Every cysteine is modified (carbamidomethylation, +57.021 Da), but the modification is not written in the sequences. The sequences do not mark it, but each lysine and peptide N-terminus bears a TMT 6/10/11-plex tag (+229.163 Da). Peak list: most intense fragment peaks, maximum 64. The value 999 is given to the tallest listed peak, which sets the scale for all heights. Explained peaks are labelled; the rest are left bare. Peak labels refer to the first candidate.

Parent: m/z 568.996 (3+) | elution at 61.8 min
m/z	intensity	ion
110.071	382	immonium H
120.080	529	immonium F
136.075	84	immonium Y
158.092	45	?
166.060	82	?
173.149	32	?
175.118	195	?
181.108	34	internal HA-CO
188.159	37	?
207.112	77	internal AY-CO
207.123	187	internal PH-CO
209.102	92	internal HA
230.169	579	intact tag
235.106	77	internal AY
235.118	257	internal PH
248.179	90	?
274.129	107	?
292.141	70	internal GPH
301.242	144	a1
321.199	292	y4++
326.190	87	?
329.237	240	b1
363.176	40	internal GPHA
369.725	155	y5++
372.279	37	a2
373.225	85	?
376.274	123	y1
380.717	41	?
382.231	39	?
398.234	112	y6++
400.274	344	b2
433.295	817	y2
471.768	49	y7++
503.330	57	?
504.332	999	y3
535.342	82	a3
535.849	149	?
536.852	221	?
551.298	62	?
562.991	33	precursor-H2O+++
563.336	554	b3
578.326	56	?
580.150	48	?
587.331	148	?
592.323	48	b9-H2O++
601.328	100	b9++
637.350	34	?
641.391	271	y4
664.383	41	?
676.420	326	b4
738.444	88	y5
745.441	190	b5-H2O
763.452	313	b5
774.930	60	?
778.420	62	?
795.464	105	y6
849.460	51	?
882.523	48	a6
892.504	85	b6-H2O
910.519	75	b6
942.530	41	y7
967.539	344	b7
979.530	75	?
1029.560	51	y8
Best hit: VAYISFGPHAGK (almost certain, 99%)
Modified residues: only the fixed ones | Cleavages seen: 11 of 11 | Stretches of unproven order: none

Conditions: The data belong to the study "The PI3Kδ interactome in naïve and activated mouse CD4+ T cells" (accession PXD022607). The origin of the sample is Mus musculus. Conditions of this sample: material: CD4+ T cell blasts; extract: streptavidin affinity purification; mixed: p110δ-AviTag vs control pull-down, unstimulated vs TCR-stimulated. Digestion was done with trypsin. Acquisition details: instrument Q Exactive Plus, fragmentation HCD.